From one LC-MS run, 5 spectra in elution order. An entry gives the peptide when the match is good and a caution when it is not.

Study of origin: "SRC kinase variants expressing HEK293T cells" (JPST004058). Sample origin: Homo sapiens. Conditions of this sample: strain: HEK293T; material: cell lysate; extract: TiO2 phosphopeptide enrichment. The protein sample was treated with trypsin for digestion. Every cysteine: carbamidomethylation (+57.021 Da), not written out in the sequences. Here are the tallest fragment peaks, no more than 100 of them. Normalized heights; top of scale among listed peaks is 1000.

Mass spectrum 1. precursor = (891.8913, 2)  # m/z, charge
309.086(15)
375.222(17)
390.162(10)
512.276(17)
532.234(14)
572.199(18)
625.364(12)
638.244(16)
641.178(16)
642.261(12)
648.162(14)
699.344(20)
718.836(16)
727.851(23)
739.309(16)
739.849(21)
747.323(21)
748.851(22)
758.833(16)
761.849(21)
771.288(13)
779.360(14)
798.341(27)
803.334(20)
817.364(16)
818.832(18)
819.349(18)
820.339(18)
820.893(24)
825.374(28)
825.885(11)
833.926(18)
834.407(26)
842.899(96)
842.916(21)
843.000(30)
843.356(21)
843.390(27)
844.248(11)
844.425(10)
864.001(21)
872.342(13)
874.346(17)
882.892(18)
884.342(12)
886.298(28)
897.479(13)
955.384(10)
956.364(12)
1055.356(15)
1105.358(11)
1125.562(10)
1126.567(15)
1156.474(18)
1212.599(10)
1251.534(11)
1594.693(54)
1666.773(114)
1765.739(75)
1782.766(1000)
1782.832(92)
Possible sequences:
#1 TSTS[+79.9663]NSNNNASLHEVK 0.75
#2 TSTSNS[+79.9663]NNNASLHEVK 0.05
#3 TST[+79.9663]SNSNNNASLHEVK 0.05
Peak identities (top candidate): 375.222 is y3, 512.276 is y4, 625.364 is y5, 641.178 is b6-NH3, 747.323 is y13++, 748.851 is y14-H3PO4++, 818.832 is b15++, 842.899 is precursor-H3PO4++, 882.892 is precursor-H2O++, 886.298 is b8, 897.479 is y8, 1125.562 is y10, 1212.599 is y11, 1594.693 is y14, 1782.766 is precursor

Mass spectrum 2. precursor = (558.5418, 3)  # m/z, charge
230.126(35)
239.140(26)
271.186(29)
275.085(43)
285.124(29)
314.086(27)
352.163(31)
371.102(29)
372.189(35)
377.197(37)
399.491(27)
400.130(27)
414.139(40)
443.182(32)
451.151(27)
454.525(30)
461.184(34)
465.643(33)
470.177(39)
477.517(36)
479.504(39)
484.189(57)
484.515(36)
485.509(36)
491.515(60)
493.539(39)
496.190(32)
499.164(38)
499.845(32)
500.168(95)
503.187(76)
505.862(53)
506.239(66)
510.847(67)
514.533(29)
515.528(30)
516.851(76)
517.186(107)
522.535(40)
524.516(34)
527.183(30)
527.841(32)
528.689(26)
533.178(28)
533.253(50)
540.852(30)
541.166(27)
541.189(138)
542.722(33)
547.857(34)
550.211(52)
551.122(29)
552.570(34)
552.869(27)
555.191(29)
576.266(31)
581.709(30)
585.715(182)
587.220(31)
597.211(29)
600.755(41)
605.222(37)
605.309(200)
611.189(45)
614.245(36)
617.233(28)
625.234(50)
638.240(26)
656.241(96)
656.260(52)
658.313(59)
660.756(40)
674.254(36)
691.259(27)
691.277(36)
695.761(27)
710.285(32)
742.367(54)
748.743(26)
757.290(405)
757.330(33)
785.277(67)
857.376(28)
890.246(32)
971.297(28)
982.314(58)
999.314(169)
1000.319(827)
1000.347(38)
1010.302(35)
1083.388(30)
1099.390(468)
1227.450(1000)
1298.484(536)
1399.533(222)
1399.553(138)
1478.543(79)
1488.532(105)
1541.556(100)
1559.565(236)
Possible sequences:
#1 NCTAGAVY[+79.9663]TY[+79.9663]HEK 0.99
PTMs: phosphorylation on Y8 and phosphorylation on Y10
Peak identities: 414.139 is internal-AVY[+79.9663], 541.189 is y7-H2O++, 552.869 is precursor-NH3+++, 585.715 is y8++, 605.222 is y9-H2O++, 611.189 is internal-TY[+79.9663]HE, 638.240 is y4-H2O, 656.241 is y4, 691.259 is y11-H2O++, 757.290 is y5, 982.314 is y6-H2O, 1000.319 is y6, 1099.390 is y7, 1227.450 is y9, 1298.484 is y10, 1399.533 is y11, 1541.556 is y12-H2O, 1559.565 is y12

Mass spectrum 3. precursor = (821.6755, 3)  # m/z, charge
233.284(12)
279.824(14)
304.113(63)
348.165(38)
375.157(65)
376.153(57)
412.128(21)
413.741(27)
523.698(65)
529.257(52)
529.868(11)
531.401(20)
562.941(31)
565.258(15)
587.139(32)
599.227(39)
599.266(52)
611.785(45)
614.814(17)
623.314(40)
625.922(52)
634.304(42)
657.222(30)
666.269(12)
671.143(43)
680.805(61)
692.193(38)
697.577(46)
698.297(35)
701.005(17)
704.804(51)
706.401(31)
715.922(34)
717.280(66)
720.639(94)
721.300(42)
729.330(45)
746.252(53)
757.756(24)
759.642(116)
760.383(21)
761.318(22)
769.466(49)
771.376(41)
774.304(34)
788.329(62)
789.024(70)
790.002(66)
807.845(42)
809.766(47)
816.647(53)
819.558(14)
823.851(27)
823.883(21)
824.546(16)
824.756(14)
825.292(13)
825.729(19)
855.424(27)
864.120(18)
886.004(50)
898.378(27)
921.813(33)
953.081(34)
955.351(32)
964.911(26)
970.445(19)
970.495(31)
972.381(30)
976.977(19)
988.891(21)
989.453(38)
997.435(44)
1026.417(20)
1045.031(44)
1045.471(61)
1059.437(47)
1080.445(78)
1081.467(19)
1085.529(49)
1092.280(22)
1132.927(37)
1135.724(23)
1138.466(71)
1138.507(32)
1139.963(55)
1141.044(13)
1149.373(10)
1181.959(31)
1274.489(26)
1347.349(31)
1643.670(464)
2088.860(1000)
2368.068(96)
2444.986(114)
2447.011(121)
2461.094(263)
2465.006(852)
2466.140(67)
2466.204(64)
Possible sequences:
#1 TSDAPY[+79.9663]DSADDWSEHISSSGKK 0.50
#2 TSDAPYDSADDWS[+79.9663]EHISSSGKK 0.05
Peak identities (top candidate): 304.113 is b3, 375.157 is b4, 412.128 is internal-APY[+79.9663], 623.314 is y11++, 706.401 is y7, 720.639 is y19+++, 729.330 is y13-H2O++, 789.024 is precursor-H3PO4+++, 1080.445 is y19++, 2088.860 is y18

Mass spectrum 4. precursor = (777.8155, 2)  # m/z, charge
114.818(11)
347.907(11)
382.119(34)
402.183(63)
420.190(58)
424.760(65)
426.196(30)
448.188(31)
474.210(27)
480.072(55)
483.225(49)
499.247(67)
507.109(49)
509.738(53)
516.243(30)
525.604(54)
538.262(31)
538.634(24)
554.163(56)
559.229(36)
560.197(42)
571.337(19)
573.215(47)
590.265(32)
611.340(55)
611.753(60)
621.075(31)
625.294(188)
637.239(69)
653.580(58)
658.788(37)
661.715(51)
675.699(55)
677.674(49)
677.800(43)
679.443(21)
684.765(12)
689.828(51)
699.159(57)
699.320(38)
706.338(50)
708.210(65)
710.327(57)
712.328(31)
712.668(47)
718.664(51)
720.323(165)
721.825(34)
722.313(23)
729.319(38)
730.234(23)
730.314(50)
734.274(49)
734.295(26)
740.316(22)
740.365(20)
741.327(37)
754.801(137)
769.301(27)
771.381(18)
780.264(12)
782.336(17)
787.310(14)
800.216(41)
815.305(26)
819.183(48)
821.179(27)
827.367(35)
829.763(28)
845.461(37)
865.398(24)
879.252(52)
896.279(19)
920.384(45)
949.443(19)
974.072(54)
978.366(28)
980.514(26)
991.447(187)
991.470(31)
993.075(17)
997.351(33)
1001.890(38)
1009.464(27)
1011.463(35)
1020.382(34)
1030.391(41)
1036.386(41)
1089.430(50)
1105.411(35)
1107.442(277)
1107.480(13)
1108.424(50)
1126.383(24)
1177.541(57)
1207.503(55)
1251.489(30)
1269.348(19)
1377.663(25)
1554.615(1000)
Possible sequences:
#1 CTSVS[+79.9663]SLDSFESR 0.65
#2 CTSVSS[+79.9663]LDSFESR 0.25
Peak identities (top candidate): 420.190 is a4, 448.188 is b4, 538.262 is y4, 625.294 is y5, 722.313 is y6-H2O, 740.316 is y6, 769.301 is precursor-NH3++, 787.310 is a7, 815.305 is b7, 1009.464 is y9-H3PO4, 1089.430 is y9-H2O, 1107.442 is y9, 1554.615 is precursor

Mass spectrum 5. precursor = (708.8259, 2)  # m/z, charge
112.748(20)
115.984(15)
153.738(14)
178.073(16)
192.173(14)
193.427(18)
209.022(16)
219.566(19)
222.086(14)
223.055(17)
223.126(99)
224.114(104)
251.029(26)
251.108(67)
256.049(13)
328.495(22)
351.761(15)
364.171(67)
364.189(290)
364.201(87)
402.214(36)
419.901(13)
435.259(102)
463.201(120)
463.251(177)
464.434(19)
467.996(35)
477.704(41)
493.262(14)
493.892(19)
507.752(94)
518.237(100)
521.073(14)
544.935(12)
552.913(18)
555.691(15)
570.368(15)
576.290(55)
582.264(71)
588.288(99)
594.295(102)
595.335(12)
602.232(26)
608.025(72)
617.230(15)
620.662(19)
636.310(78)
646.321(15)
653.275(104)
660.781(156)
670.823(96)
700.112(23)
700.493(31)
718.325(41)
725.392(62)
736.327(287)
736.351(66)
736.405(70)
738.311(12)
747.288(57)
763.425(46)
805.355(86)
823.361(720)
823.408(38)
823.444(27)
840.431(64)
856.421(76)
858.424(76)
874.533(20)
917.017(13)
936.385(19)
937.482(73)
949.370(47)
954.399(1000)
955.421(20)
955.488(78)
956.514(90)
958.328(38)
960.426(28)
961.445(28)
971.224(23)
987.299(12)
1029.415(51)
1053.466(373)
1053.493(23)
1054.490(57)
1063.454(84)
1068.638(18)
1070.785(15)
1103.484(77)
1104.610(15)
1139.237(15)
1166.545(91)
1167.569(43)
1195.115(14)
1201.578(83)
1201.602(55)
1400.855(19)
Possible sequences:
#1 SYIVMSPES[+79.9663]PVK 0.90
PTMs: phosphorylation on S9
Peak identities: 251.108 is b2, 364.189 is b3, 435.259 is a4, 463.251 is b4, 477.704 is y8++, 518.237 is y9-H2O++, 576.290 is b5-H2O, 594.295 is b5, 718.325 is y6-H2O, 725.392 is y7-H3PO4, 736.327 is y6, 805.355 is y7-H2O, 823.361 is y7, 856.421 is y8-H3PO4, 936.385 is y8-H2O, 954.399 is y8, 955.488 is y9-H3PO4, 1053.466 is y9, 1166.545 is y10